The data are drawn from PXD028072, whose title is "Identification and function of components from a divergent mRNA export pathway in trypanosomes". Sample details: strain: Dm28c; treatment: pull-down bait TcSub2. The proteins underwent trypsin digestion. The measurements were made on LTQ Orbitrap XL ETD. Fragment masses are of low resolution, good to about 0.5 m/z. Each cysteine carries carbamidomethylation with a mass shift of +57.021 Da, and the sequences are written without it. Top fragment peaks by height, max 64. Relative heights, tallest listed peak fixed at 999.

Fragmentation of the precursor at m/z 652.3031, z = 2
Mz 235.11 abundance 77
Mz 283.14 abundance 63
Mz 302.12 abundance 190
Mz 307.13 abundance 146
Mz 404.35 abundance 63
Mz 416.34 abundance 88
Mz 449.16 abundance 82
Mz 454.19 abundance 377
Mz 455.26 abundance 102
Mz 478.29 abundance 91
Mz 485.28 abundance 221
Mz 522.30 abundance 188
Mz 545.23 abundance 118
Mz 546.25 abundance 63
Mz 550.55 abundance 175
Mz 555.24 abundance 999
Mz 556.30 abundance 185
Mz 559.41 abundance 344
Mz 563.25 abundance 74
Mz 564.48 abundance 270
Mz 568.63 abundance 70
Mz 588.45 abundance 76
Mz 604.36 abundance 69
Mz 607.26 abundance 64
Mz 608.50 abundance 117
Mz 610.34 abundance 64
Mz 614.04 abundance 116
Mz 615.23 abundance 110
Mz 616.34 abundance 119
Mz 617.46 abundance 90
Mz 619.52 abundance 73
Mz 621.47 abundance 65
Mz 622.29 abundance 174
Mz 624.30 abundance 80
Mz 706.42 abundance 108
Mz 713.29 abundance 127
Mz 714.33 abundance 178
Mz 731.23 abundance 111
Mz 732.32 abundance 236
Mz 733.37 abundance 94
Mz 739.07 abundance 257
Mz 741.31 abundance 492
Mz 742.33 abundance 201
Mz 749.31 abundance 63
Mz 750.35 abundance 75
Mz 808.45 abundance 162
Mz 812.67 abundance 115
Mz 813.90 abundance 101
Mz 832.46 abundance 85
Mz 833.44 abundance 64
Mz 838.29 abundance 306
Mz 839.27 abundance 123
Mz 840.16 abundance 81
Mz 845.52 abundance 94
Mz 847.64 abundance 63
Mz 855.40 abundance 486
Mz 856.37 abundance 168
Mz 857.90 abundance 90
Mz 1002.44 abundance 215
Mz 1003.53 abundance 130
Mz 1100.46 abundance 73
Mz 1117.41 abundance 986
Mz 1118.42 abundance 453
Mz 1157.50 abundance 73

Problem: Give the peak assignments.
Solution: {"y2 +CK": 307.13, "y3 +F": 454.19, "y4 +T": 555.24, "y6 +SV": 741.31, "y7 +N": 855.40, "y8 +F": 1002.44, "y9 +D": 1117.41, "y9++": 559.41, "b3 +SVD": 302.12, "b4 +F": 449.16, "b5 +N": 563.25, "b7 +SV": 749.31, "b10 +TFC": 1157.50, "y9-NH3": 1100.46, "b5-H2O": 545.23, "b7-H2O": 731.23, "b7-NH3": 732.32, "b8-H2O": 832.46, "a6": 622.29, "y3 13C": 455.26, "y4 13C": 556.30, "b7-NH3 13C": 733.37, "y6 13C": 742.33, "y7 13C": 856.37, "y8 13C": 1003.53, "y9 13C": 1118.42}

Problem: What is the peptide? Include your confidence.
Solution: SVDFNSVTFCK
Match probability: 0.99

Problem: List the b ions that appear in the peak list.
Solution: b3, b4, b5, b7 and b10.

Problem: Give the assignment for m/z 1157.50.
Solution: Peak m/z 1157.50 -> b10: the first 10 residues (SVDFNSVTFC), charge 1+.